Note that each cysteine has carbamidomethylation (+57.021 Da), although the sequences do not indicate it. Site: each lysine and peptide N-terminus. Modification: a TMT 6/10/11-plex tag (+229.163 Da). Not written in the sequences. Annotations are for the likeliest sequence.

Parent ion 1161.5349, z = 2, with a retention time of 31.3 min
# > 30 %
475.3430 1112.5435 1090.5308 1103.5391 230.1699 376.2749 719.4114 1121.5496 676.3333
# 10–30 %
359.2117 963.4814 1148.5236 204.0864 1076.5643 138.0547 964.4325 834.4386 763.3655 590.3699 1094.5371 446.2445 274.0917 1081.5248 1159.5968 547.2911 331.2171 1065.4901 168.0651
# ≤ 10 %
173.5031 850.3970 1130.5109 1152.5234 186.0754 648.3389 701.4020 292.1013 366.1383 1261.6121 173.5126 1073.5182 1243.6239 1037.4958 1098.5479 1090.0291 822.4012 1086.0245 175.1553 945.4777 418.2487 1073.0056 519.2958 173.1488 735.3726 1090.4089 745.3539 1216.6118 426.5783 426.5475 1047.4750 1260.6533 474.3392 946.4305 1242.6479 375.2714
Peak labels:
376.27 → y1 +K
475.34 → y2 +V
590.37 → y3 +D
719.41 → y4 +E
834.44 → y5 +D
963.48 → y6 +E
1076.56 → y7 +I
359.21 → b1 +E
446.24 → b2 +S
547.29 → b3 +T
676.33 → b4 +E
763.37 → b5 +S
850.40 → b6 +S
964.43 → b7 +N
1065.49 → b8 +T
701.40 → y4-H2O
945.48 → y6-H2O
1159.60 → y8-H3PO4
1260.65 → y9-H3PO4
745.35 → b5-H2O
946.43 → b7-H2O
1047.48 → b8-H2O
1148.52 → b9-H3PO4
1261.61 → b10-H3PO4
331.22 → a1
418.25 → a2
519.30 → a3
648.34 → a4
735.37 → a5
822.40 → a6
1037.50 → a8
1112.54 → precursor-H3PO4++
1152.52 → precursor-H2O++
230.17 → tag ion
First choice: ESTESSNTT[+79.9663]IEDEDVK
Confidence: secure, 99%
Mods: phosphorylation on T9 | Chemical formula: C86[13C]8H155N20[15N]2O43P | Calculated mass: 2321.0565 Da | Precursor mass error: -0.5 ppm | Matched intensity: 64% | Bond coverage: 15 of 15 | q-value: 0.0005 | From protein: Calcium/calmodulin-dependent protein kinase type II subunit delta (CAMK2D, Q13557) | Location: 329-344 | Protein's organism: Homo sapiens | Order not fixed by the main ion series: none

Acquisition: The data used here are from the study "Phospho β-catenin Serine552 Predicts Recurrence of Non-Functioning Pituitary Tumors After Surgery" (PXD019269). Species of origin: Homo sapiens. Sample conditions: material: pituitary tumour tissue; clinical group: non-functioning pituitary tumour; extract: TiO2 phosphopeptide enrichment; tmt channels: non-invasive/non-recurrent (126), invasive (127, 129), recurrent (130); fraction: bRPLC fraction 12. Enzyme: trypsin. How were the spectra acquired? On LTQ Orbitrap, using HCD.